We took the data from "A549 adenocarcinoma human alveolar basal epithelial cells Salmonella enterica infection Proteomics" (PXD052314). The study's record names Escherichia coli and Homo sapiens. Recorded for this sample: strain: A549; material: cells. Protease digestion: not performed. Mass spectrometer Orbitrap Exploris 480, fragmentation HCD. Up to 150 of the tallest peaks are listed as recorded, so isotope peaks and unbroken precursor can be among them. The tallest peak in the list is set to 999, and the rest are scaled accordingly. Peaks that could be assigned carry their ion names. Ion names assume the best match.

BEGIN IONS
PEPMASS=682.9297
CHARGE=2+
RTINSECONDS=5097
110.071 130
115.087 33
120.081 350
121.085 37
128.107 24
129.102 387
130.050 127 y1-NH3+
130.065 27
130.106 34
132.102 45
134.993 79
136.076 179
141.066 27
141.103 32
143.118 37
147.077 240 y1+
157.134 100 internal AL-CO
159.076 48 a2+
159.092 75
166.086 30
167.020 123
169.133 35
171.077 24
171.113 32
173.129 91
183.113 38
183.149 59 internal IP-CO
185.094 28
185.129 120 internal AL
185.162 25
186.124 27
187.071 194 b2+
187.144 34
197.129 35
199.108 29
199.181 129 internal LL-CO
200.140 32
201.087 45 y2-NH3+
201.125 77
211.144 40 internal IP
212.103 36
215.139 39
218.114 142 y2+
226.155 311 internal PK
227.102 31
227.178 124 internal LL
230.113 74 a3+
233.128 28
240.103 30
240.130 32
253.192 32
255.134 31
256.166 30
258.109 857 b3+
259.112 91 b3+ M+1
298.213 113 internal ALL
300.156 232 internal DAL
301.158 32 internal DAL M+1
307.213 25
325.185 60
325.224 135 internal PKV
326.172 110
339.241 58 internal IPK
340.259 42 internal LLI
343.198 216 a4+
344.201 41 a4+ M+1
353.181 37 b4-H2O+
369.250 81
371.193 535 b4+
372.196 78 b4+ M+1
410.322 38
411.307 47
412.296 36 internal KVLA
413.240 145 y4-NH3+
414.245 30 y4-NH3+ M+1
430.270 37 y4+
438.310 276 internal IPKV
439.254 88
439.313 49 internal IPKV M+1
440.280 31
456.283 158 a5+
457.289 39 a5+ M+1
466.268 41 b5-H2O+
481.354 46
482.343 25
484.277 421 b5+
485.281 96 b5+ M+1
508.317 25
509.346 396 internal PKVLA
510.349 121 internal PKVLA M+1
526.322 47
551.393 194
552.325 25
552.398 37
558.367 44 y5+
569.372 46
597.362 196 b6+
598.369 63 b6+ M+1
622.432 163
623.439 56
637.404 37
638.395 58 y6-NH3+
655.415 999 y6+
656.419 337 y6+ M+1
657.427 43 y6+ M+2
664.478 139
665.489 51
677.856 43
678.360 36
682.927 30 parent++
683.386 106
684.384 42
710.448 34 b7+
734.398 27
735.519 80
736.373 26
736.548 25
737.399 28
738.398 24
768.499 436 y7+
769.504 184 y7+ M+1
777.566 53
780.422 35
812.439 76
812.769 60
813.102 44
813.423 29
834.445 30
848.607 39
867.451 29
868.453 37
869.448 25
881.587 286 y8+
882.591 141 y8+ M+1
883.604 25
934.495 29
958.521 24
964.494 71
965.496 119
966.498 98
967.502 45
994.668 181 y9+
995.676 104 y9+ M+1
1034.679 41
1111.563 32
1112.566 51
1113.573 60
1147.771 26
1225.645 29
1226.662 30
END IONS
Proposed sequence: ADALLIIPKVLAQ (near certain)
Precursor mass error: +0.7 ppm
Cleavages seen: 10 of 12
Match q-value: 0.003
Observed mass: 1363.845 Da
Stretches of unproven order: A1-D2, V10-L11